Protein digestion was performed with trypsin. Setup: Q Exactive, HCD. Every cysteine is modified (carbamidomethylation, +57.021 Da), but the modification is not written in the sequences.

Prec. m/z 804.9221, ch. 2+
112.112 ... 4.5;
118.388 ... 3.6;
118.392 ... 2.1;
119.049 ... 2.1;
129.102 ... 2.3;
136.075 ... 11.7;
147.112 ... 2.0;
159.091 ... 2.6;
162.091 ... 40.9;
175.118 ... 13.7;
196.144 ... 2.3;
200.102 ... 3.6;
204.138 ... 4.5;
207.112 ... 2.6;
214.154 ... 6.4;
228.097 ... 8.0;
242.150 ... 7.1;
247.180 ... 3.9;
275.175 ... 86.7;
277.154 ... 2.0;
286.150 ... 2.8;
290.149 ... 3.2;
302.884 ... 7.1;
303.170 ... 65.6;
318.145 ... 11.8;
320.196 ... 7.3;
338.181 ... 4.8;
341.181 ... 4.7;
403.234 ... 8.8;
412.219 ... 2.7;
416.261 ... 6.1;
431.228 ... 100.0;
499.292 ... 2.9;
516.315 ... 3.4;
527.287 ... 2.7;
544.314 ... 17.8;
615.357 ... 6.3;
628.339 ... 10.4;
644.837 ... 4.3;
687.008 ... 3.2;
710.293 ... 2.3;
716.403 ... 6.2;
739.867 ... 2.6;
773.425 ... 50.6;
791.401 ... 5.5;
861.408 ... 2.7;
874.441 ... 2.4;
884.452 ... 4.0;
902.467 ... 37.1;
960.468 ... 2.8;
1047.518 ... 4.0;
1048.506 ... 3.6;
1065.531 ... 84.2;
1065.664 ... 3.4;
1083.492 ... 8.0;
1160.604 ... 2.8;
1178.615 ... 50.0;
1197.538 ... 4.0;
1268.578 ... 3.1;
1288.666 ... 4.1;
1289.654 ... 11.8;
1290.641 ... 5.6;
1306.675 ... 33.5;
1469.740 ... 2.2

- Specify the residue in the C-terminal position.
  Arginine, written R.

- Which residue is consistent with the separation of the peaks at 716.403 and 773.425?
  Subtraction gives 57.022, which matches the residue mass of glycine (G) (57.021).

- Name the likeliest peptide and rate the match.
  1. [+26.0157]-IYQIYEGTAQIQR - 85%
2. other - 15%

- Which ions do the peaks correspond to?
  [(112.11, "a1"), (136.08, "Imm-Y"), (175.12, "y1"), (200.10, "AQ internal"), (214.15, "QI-28 internal"), (242.15, "QI internal"), (275.18, "a2"), (277.15, "IY internal"), (286.15, "y2-17"), (303.17, "b2"), (403.23, "a3"), (416.26, "y3"), (431.23, "b3"), (516.32, "a4"), (527.29, "b4-17"), (544.31, "b4"), (615.36, "y5"), (644.84, "y11-18^2+"), (716.40, "y6"), (773.43, "y7"), (884.45, "y8-18"), (902.47, "y8"), (1047.52, "b9-18"), (1048.51, "b9-17"), (1065.53, "b9"), (1160.60, "y10-18"), (1178.62, "y10"), (1288.67, "b11-18"), (1306.68, "b11"), (1469.74, "y12")]

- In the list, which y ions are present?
  y1, y3, y5, y6, y7, y8, y10 and y12.

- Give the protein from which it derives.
  Medium-chain specific acyl-CoA dehydrogenase, mitochondrial (Acadm, P45952), residues 396 to 408.